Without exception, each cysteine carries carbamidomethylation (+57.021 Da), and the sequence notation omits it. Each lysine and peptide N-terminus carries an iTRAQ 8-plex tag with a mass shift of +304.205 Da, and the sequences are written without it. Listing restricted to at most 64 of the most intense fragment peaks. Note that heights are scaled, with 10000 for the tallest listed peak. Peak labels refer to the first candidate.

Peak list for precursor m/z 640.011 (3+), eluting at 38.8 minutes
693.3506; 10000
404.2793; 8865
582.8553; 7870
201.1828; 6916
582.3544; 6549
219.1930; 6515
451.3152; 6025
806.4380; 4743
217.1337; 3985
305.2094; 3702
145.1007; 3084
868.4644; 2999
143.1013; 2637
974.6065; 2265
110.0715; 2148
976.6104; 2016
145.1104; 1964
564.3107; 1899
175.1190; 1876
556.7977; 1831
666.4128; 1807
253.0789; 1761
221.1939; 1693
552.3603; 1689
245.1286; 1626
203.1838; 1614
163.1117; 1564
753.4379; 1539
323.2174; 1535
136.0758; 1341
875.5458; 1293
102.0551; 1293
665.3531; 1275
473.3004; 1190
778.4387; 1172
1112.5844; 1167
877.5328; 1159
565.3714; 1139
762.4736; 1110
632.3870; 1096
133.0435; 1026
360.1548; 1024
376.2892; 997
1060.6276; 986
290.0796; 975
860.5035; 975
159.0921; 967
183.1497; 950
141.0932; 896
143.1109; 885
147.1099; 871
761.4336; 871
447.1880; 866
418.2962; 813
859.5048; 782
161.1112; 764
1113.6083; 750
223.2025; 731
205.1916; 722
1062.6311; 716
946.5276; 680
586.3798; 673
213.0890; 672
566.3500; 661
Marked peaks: b3+ = 693.3506, b1+ = 404.2793, y1+ = 451.3152, b4+ = 806.4380, cleaved tag = 305.2094, y5+ = 868.4644, b2+ = 564.3107, y7++ = 556.7977, y3+ = 666.4128, y4+ = 753.4379, immonium E = 102.0551, a3+ = 665.3531, a4+ = 778.4387, y7+ = 1112.5844, immonium C(cam) = 133.0435, internal PFN[Deamidated] = 360.1548, a1+ = 376.2892, internal PFN[Deamidated]S = 447.1880
Call: VCEIPFN[Deamidated]STNK (prob. 98%)
Mods: deamidation on N7
Chemical formula: C70[13C]14H136N20[15N]2O26S
Calculated mass: 1917.0127 Da
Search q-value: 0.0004
Measured neutral mass: 1917.011 Da

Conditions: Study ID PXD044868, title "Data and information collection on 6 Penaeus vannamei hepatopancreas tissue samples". Species of origin: Penaeus vannamei. Digested with trypsin. Measurements were performed with Q Exactive HF as the instrument.